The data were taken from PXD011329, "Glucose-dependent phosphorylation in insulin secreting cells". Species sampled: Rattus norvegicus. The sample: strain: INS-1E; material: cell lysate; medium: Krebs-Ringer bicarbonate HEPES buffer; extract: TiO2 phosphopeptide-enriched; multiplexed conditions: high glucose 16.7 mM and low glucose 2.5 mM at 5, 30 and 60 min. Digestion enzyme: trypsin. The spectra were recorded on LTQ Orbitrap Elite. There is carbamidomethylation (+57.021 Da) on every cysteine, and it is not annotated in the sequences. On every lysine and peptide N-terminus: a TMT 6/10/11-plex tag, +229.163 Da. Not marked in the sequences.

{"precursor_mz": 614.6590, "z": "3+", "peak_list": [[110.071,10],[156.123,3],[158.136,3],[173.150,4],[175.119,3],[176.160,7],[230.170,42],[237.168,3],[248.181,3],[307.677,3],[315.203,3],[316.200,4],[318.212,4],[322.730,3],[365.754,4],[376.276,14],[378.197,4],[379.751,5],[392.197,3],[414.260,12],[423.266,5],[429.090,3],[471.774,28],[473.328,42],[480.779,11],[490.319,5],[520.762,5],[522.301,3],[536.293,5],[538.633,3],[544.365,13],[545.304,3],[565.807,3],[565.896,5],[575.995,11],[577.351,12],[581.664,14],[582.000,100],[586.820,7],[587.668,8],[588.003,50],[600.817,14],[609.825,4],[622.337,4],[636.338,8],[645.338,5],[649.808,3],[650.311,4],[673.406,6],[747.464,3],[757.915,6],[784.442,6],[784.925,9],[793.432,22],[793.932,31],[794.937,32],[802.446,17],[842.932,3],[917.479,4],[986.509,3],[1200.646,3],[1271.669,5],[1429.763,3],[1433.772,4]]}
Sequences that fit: {"GKNS(+79.97)DEEAPK": "high, 99%"}
Modifications: phosphorylation on S4; Formula: C67[13C]12H132N16[15N]3O28P; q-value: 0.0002; From protein: Inhibitor of growth protein (Ing4, A0A8J8YN55); Location: 147-156
Peak annotations:
376.276,y1 +K
473.328,y2 +P
237.168,y2++
544.365,y3 +A
673.406,y4 +E
802.446,y5 +E
917.479,y6 +D
322.730,b2++ +GK
379.751,b3++ +N
520.762,b5++ +S(+79.97)D
649.808,b7++ +EE
784.442,y5-H2O
414.260,b4-H3PO4++
471.774,b5-H3PO4++
536.293,b6-H3PO4++
600.817,b7-H3PO4++
1271.669,b8-H3PO4
636.338,b8-H3PO4++
582.000,parent-H3PO4+++
230.170,cleaved tag
650.311,b7++ M+1